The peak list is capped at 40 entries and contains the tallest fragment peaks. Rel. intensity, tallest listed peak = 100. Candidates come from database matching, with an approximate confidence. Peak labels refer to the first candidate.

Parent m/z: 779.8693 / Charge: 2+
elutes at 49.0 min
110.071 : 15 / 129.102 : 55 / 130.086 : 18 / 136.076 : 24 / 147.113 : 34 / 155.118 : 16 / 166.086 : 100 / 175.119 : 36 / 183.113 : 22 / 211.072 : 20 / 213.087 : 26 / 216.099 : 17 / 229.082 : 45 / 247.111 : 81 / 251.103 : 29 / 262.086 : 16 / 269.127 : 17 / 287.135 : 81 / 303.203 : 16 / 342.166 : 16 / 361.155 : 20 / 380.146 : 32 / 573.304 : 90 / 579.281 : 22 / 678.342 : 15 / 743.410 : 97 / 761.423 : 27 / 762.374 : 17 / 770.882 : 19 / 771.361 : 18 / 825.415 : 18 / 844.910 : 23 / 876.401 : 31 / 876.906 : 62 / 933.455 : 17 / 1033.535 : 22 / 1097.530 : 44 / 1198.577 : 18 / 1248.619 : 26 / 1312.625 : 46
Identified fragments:
m/z 147.11: y1 +K
m/z 303.20: y3 +GV
m/z 579.28: y5 +M(+15.99)E
m/z 678.34: y6 +V
m/z 825.42: y7 +F
m/z 1097.53: y10 +GSQ
m/z 1198.58: y11 +T
m/z 1312.63: y12 +N
m/z 247.11: b2 +VM(+15.99)
m/z 361.16: b3 +N
m/z 129.10: y1-H2O
m/z 130.09: y1-NH3
m/z 761.42: y7-CH4SO
m/z 1033.54: y10-CH4SO
m/z 1248.62: y12-CH4SO
m/z 183.11: b2-CH4SO
Likeliest peptide: VM(+15.99)NTGSQFVM(+15.99)EGVK
Chance of being right: 99%
Runners-up: none
Mods: oxidation on M2 and oxidation on M10; Elemental formula: C65H107N17O23S2; Theoretical neutral mass: 1557.7167 Da; Precursor error: +4.7 ppm; Intensity explained: 36%; Bonds covered: 8 of 13; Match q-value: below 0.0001; Protein's organism: Homo sapiens

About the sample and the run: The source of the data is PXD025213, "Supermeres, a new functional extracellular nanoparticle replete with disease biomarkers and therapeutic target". Organism(s): Homo sapiens. The digesting enzyme was trypsin. Note that the data were acquired on Q Exactive Plus with HCD fragmentation.